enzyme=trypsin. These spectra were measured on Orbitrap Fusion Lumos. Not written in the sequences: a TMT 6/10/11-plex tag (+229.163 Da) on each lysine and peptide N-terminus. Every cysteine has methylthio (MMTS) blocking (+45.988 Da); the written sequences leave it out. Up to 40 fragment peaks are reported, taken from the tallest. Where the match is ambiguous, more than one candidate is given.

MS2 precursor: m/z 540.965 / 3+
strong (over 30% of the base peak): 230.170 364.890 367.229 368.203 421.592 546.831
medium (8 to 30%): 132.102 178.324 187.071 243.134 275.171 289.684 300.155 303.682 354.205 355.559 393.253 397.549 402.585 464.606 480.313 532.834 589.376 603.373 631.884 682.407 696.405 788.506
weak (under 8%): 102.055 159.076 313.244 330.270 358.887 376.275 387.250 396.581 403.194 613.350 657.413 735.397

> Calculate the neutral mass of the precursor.
1619.873 Da, obtained as 3 × (m/z − 1.00728).

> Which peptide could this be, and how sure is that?
* HIS[Phospho]GEKLGEL | high, 99%

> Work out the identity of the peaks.
| m/z | ion |
|---|---|
| 132.102 | y1 |
| 788.506 | y5 |
| 367.229 | b1 |
| 480.313 | b2 |
| 243.134 | y2-H2O |
| 300.155 | y3-H2O |
| 275.171 | b3-H3PO4(2+) |
| 303.682 | b4-H3PO4(2+) |
| 735.397 | b5-H3PO4 |
| 368.203 | b5-H3PO4(2+) |
| 546.831 | b6-H3PO4(2+) |
| 603.373 | b7-H3PO4(2+) |
| 631.884 | b8-H3PO4(2+) |
| 696.405 | b9-H3PO4(2+) |
| 159.076 | internal GE-CO |
| 187.071 | internal GE |
| 657.413 | internal GEKL |
| 102.055 | E immonium |
| 230.170 | whole tag |

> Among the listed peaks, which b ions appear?
b1 and b2.

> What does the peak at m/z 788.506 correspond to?
Identity of m/z 788.506: y5 - the last 5 residues (KLGEL), charge 1+.

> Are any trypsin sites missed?
1, on the C-terminal side of K6.